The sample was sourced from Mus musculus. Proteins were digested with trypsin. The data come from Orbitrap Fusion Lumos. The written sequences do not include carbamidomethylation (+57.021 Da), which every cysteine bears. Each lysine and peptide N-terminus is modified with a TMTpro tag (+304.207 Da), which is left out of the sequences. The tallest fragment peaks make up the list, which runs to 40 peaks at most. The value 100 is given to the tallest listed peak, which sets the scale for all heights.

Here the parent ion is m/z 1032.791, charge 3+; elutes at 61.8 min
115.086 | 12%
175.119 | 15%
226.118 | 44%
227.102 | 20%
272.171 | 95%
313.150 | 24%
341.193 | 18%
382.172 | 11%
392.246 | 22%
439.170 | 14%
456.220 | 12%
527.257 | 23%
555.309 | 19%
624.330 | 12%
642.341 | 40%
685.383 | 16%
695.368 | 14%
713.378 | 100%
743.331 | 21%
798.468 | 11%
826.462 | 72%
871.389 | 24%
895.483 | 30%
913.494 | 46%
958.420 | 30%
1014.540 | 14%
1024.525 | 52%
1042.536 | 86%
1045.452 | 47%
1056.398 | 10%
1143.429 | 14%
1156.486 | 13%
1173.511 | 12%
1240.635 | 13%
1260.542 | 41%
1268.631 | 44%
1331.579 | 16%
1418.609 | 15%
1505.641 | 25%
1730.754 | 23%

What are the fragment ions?
175.12 → y1
226.12 → internal-PQ
227.10 → internal-EP
272.17 → y2
313.15 → internal-PQS
341.19 → y3-H3PO4
392.25 → b1
439.17 → y3
456.22 → y4-H3PO4
527.26 → y5-H3PO4
555.31 → b2
624.33 → b3-H2O
642.34 → b3
685.38 → a4
695.37 → b4-H2O
713.38 → b4
743.33 → y7-H3PO4
798.47 → a5
826.46 → b5
871.39 → y9-H3PO4
895.48 → b6-H2O
913.49 → b6
958.42 → y10-H3PO4
1014.54 → a7
1024.53 → b7-H2O
1042.54 → b7
1045.45 → y11-H3PO4
1056.40 → y10
1143.43 → y11
1173.51 → y12-H3PO4
1240.64 → a9
1260.54 → y13-H3PO4
1268.63 → b9
1331.58 → y14-H3PO4
1418.61 → y15-H3PO4
1505.64 → y16-H3PO4
1730.75 → y18-H3PO4

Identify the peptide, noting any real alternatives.
1) SYSALSEPEPQSSASQSSGASEADS[Phospho]PR | very high

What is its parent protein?
Mediator of DNA damage checkpoint protein 1 (Mdc1, Q5PSV9), residues 1419 to 1445.

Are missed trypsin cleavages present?
Missed sites: 0.

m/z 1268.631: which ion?
Peak at m/z 1268.631, assigned b9: the first 9 residues (SYSALSEPE), charge 1+.

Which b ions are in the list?
b1, b2, b3, b4, b5, b6, b7 and b9.